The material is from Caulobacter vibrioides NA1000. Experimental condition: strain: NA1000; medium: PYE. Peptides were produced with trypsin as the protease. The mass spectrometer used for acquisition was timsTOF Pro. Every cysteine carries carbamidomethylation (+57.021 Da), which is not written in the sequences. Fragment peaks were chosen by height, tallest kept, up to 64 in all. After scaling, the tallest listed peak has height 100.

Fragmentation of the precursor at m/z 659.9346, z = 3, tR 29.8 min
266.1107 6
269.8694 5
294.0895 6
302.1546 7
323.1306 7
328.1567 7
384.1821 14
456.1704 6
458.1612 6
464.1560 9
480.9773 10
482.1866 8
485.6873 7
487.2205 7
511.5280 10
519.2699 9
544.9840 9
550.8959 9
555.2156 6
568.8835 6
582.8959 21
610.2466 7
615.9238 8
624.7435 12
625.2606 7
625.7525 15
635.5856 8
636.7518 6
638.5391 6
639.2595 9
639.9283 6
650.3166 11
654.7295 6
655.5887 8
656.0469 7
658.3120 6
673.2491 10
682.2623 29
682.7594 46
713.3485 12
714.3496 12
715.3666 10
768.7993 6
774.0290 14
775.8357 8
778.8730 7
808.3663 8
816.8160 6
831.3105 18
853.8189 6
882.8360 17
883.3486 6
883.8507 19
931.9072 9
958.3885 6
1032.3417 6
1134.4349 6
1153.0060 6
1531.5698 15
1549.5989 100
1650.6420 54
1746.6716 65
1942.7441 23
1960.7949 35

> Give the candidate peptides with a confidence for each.
GGVNTWDCDEMGHMNVR, probability 0.99

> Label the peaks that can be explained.
  1549.5989 y12
  1746.6716 y14-18
  1650.6420 y13
  682.7594 y11^2+i
  682.2623 y11^2
  882.8360 y14^2
  1531.5698 y12-18
  713.3485 y6
  624.7435 y10^2
  673.2491 y11-18^2
  519.2699 y4
  487.2205 y8^2
  328.1567 b4
  816.8160 y13-18^2

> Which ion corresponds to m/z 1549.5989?
The identity of the m/z 1549.5989 peak is y12: the last 12 residues (WDCDEMGHMNVR), charge 1+.

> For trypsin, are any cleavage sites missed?
None present.

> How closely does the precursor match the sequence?
The m/z should be 659.9382 in theory, so the error is -5.4 ppm.